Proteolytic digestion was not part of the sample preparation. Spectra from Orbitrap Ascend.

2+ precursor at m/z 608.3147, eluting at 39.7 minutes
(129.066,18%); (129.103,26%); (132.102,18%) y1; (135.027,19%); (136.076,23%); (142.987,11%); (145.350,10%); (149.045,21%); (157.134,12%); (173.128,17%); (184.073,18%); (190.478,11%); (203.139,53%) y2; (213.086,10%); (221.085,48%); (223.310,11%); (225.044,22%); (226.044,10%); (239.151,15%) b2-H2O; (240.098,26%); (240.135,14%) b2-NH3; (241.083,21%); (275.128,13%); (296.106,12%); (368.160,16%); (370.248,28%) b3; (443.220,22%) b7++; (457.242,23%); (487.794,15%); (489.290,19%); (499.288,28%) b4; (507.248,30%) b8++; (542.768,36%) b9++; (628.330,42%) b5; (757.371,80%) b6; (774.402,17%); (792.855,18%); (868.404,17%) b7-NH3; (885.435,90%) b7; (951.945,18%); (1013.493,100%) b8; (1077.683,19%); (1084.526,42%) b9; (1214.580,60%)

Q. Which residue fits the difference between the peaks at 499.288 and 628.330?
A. The residue mass of glutamate (E) is 129.043, which matches the gap of 129.042.

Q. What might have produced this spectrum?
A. KQLEEEQQAL
Estimated probability: 0.99